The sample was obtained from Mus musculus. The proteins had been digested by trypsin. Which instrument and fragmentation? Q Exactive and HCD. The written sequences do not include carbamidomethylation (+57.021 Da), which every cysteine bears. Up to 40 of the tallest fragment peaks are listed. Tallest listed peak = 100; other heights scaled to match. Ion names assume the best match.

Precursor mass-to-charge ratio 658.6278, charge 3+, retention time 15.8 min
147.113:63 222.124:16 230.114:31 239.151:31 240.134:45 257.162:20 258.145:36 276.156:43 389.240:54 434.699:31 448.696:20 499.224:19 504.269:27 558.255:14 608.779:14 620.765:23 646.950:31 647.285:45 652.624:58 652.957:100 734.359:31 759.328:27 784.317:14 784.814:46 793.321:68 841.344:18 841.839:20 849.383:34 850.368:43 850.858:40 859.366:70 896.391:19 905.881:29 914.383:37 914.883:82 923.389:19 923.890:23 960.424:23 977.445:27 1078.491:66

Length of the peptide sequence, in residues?
Peptide length = 17 residues.

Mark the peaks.
parent-NH3³⁺ at 652.957, y16-NH3²⁺ at 914.883, y15²⁺ at 859.366, b14²⁺ at 793.321, y9 at 1078.491, y1 at 147.113, parent-H2O³⁺ at 652.624, y3 at 389.240, b14-NH3²⁺ at 784.814, b2-NH3 at 240.134, y15-H2O²⁺ at 850.368, y2 at 276.156, y15-NH3²⁺ at 850.858, b16²⁺ at 914.383, y2-H2O at 258.145, y7 at 849.383, y6 at 734.359, int(TQ) at 230.114, b2-H2O at 239.151, b16-NH3²⁺ at 905.881, y4 at 504.269, b7 at 759.328, y8 at 977.445, b11²⁺ at 620.765, y16²⁺ M+1 at 923.890, y8-NH3 at 960.424, b15-NH3²⁺ M+1 at 841.839, b8²⁺ at 448.696, b2 at 257.162, b9²⁺ at 499.224, y16²⁺ at 923.389, b8 at 896.391, b15-NH3²⁺ at 841.344, b14-H2O²⁺ at 784.317, b5 at 558.255

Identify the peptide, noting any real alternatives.
KQGEDNSHTQDTEDLEK
Confidence in the match: 0.99

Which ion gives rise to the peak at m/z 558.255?
m/z 558.255 is labelled b5, which refers to the first 5 residues (KQGED), charge 1+.